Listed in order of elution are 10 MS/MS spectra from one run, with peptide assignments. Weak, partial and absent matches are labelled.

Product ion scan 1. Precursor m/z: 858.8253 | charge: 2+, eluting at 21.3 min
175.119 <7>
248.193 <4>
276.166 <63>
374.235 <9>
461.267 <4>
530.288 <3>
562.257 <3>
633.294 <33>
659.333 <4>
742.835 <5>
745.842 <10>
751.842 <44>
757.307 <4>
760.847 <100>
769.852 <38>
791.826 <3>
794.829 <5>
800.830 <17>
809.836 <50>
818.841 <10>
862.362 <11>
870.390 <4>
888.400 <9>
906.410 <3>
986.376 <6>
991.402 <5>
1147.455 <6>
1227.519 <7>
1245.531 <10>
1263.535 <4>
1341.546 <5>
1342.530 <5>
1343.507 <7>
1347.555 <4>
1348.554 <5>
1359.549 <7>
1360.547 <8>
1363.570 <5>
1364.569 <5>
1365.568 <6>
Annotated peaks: 175.119 y1, 276.166 y2, 461.267 b2-H3PO4, 562.257 y5, 633.294 y6, 757.307 b4-H3PO4, 809.836 p-H3PO4++, 862.362 y9, 986.376 b7-H3PO4, 991.402 y10, 1147.455 y12-H3PO4, 1343.507 b11-H3PO4
Assignment: [+304.2071]-S[+79.9663]SS[+79.9663]EGGDAGNDTR
Match probability: 0.95

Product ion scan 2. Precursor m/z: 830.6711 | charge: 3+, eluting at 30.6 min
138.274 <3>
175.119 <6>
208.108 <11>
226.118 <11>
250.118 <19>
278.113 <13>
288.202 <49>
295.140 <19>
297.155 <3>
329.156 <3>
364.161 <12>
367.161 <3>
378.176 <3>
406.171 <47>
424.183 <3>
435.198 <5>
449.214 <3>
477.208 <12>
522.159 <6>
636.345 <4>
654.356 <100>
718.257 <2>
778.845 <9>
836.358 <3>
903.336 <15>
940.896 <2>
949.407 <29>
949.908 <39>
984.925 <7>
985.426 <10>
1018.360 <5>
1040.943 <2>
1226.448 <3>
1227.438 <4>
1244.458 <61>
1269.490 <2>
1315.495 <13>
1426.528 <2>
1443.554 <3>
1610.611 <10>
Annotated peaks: 175.119 y1, 288.202 y2, 297.155 internal-PQA, 329.156 internal-GDR, 367.161 internal-GDPP, 424.183 b4-H3PO4, 522.159 b4, 636.345 y6-H2O, 654.356 y6, 778.845 y15++, 836.358 y16++, 940.896 y18-NH3++, 949.407 y18++, 949.908 y18++ isotope, 984.925 y19++, 985.426 y19++ isotope
Assignment: [+42.0106]-SS[+79.9663]PQAPEDGQGC[+57.0215]GDRGDPPGDLR
Match probability: 0.70
Alternatives: [+42.0106]-S[+79.9663]SPQAPEDGQGC[+57.0215]GDRGDPPGDLR (0.20)
The peaks do not settle the modification site.

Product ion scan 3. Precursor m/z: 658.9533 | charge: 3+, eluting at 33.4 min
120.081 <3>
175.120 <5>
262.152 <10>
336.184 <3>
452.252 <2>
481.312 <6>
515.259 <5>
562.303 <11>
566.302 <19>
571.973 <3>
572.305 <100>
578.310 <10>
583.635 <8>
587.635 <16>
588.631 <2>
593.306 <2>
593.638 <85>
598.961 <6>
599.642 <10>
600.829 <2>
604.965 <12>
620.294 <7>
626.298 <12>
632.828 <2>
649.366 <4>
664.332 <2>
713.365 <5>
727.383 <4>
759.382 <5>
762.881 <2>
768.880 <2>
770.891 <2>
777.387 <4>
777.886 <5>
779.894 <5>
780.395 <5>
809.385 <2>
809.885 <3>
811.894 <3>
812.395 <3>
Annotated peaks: 120.081 immonium F, 175.120 y1, 262.152 y2, 336.184 y6-H3PO4++, 452.252 b1, 515.259 y5-H3PO4, 626.298 p-H3PO4+++, 632.828 b10-H3PO4++, 649.366 b4-CH4SO, 713.365 b4
Assignment: [+304.2071]-M[+15.9949]FGGPGTAS[+79.9663]RPSS[+79.9663]SR
Match probability: 0.40
Alternatives: [+304.2071]-M[+15.9949]FGGPGTAS[+79.9663]RPS[+79.9663]SSR (0.20); [+304.2071]-M[+15.9949]FGGPGT[+79.9663]ASRPSS[+79.9663]SR (0.15); [+304.2071]-M[+15.9949]FGGPGT[+79.9663]ASRPS[+79.9663]SSR (0.05); other (0.20)
The peaks do not settle the modification site.

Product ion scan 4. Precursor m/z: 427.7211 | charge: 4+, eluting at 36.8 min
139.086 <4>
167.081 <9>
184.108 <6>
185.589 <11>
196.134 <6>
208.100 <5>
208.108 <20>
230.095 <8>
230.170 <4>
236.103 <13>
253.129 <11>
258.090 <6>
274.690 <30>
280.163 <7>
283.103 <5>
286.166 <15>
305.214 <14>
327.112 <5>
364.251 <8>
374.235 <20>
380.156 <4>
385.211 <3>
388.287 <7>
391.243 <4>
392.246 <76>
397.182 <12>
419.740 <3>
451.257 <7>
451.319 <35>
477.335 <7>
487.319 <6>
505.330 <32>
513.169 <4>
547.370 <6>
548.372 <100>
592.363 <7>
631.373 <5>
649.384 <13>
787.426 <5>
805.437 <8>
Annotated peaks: 230.095 internal-PC[+57.0215]-CO, 258.090 internal-PC[+57.0215], 274.690 y2++, 305.214 intact tag, 364.251 a1, 392.246 b1, 451.319 y1, 477.335 a2, 487.319 b2-H2O, 505.330 b2, 548.372 y2, 592.363 b3, 631.373 b4-H2O, 649.384 b4, 805.437 b6-H3PO4
Assignment: [+304.2071]-SLSGSS[+79.9663]PC[+57.0215]PK[+304.2071]
Match probability: 0.90
Alternatives: [+304.2071]-SLSGS[+79.9663]SPC[+57.0215]PK[+304.2071] (0.10)
The peaks do not settle the modification site.

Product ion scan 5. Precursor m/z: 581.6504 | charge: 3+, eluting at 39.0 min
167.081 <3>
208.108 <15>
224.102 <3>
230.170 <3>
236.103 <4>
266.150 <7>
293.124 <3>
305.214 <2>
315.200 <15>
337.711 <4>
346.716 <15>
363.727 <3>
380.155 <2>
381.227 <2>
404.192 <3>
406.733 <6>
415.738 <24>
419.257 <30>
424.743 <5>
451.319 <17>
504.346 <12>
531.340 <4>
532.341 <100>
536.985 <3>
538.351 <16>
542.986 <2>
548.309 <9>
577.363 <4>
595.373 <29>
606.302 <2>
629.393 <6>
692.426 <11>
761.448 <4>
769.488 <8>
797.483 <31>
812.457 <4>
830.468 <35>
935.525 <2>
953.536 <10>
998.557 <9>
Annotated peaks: 266.150 internal-PPA, 305.214 intact tag, 337.711 y4-H2O++, 346.716 y4++, 381.227 y5-H3PO4++, 419.257 b1, 424.743 y6-H3PO4++, 451.319 y1, 504.346 a2, 532.341 b2, 538.351 y2, 577.363 y3-H2O, 595.373 y3, 606.302 y9++, 629.393 b3, 692.426 y4, 761.448 y5-H3PO4, 769.488 a5, 797.483 b5, 953.536 b7-H3PO4
Assignment: [+304.2071]-NLPPASS[+79.9663]PGSK[+304.2071]
Match probability: 0.95

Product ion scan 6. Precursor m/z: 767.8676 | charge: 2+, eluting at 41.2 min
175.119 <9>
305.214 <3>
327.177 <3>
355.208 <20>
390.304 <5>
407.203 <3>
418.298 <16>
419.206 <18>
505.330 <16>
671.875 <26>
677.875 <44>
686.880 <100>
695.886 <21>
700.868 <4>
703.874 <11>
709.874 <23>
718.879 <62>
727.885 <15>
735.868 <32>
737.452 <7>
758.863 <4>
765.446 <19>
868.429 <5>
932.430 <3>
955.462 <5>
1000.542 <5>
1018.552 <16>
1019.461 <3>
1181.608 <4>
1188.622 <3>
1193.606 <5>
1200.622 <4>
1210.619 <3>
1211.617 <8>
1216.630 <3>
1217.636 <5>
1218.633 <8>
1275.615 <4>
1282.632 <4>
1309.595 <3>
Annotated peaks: 175.119 y1, 305.214 intact tag, 355.208 y3-CH4SO, 390.304 a1, 418.298 b1, 419.206 y3, 505.330 b2, 718.879 p-H3PO4++, 735.868 p-CH4SO++, 737.452 a4, 758.863 p-H2O++, 765.446 b4, 932.430 y8-H3PO4, 1018.552 b7-H3PO4, 1019.461 y9-H3PO4
Assignment: [+304.2071]-LSPYPSS[+79.9663]PM[+15.9949]R
Match probability: 0.90
Alternatives: [+304.2071]-LSPYPS[+79.9663]SPM[+15.9949]R (0.10)
The peaks do not settle the modification site.

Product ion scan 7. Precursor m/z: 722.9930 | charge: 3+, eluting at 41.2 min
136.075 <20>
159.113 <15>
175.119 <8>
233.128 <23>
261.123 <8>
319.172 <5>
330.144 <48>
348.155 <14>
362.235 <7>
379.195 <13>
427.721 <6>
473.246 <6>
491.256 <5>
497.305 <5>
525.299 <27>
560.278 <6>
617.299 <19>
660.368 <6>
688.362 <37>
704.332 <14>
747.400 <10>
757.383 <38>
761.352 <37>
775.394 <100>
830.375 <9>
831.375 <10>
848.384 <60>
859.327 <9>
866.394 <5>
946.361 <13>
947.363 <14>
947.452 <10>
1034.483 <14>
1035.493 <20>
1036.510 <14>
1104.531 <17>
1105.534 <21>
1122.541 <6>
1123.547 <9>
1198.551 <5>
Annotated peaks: 136.075 immonium Y, 175.119 y1, 233.128 internal-PY-CO, 261.123 internal-PY, 319.172 y3, 330.144 internal-YSP-H2O, 348.155 internal-YSP, 362.235 b1, 473.246 y5-H2O, 491.256 y5, 497.305 a2, 525.299 b2, 560.278 y6-H3PO4, 617.299 y7-H3PO4, 660.368 a3, 688.362 b3, 704.332 y8-H3PO4, 747.400 a4, 757.383 b4-H2O, 761.352 y9-H3PO4, 775.394 b4, 848.384 y10-H3PO4, 859.327 y9, 946.361 y10, 947.363 y10 isotope, 947.452 y11-H3PO4, 1034.483 y12-H3PO4, 1104.531 b7-H2O, 1105.534 b7-H2O isotope, 1122.541 b7
Assignment: [+304.2071]-GYYSPYSVSGSGS[+79.9663]TAGSR
Match probability: 0.75
Alternatives: [+304.2071]-GYYSPYSVSGSGST[+79.9663]AGSR (0.15)
The peaks do not settle the modification site.

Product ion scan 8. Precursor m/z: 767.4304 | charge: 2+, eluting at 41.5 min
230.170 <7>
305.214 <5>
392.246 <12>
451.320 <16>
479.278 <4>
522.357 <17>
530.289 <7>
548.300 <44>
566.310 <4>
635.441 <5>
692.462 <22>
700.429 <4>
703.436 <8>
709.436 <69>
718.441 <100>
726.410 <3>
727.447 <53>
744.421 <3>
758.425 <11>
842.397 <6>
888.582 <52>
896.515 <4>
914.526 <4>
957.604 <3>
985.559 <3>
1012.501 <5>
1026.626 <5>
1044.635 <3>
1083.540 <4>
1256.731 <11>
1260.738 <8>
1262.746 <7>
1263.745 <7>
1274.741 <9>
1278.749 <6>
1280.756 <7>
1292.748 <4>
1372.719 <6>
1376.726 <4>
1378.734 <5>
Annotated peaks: 305.214 intact tag, 392.246 b1, 451.320 y1, 479.278 b2, 522.357 y2, 548.300 b3-H3PO4, 635.441 y3, 692.462 y4, 718.441 p-H3PO4++, 744.421 b5-H3PO4, 758.425 p-H2O++, 842.397 b5, 888.582 y6, 914.526 b7-H3PO4, 957.604 y7-H3PO4, 985.559 b8-H3PO4, 1012.501 b7, 1044.635 y8-H3PO4, 1083.540 b8
Assignment: [+304.2071]-SSS[+79.9663]PVGLAK[+304.2071]
Match probability: 0.99

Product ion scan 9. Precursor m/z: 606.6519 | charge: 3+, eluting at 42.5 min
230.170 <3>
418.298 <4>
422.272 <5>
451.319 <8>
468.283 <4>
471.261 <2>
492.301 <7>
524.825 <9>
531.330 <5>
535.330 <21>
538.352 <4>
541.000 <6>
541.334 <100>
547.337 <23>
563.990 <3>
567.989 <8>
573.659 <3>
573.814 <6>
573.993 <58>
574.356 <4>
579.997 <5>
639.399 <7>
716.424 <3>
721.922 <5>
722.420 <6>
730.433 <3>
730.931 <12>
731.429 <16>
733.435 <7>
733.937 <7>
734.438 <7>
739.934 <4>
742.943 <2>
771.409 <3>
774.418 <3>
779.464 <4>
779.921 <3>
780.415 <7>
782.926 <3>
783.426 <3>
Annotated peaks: 418.298 b1, 422.272 b5-H3PO4++, 451.319 y1, 468.283 y6-H3PO4++, 471.261 b5++, 524.825 y7-H3PO4++, 538.352 y2, 573.814 y7++, 573.993 p-H3PO4+++, 574.356 b3-H3PO4, 639.399 y3, 779.464 y5-H3PO4
Assignment: [+304.2071]-LSS[+79.9663]LRAS[+79.9663]TSK[+304.2071]
Match probability: 0.70
Alternatives: [+304.2071]-LS[+79.9663]SLRAS[+79.9663]TSK[+304.2071] (0.25)
The peaks do not settle the modification site.

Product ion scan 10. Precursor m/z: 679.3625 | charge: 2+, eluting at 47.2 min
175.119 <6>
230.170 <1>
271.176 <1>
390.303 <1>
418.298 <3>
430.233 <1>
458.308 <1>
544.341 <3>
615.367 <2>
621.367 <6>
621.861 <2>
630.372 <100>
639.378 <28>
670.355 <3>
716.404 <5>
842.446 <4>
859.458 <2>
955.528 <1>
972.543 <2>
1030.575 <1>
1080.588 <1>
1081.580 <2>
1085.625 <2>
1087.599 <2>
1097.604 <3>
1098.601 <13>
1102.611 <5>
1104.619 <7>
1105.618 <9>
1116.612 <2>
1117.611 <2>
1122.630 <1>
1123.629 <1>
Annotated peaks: 175.119 y1, 271.176 y2-NH3, 390.303 a1, 418.298 b1, 458.308 y4, 544.341 b3-H3PO4, 630.372 p-H3PO4++, 670.355 p-H2O++, 716.404 y7, 842.446 y9-H3PO4, 859.458 b7-H3PO4, 972.543 b8-H3PO4, 1085.625 b9-H3PO4
Assignment: [+304.2071]-LGS[+79.9663]GSNGLLR
Match probability: 0.98

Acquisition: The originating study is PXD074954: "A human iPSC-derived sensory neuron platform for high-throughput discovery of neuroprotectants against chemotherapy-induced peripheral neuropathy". The sample was sourced from Homo sapiens. The study builds a human iPSC-derived sensory neuron model of paclitaxel-induced axon degeneration and screens kinase inhibitors for neuroprotection, identifying STE20 kinases (MAP4K4, MINK1, TNIK) as targets. This dataset holds the 24 high-pH reversed-phase fractions of one TMTpro 18plex phosphoproteome multiplex, in which the compared conditions are mixed within each run. Conditions of this sample: run type: fraction series; extract: Fe-NTA phosphopeptide enrichment; fraction: 13. Digestion protease: trypsin. Spectra from Orbitrap Ascend, fragmentation method HCD.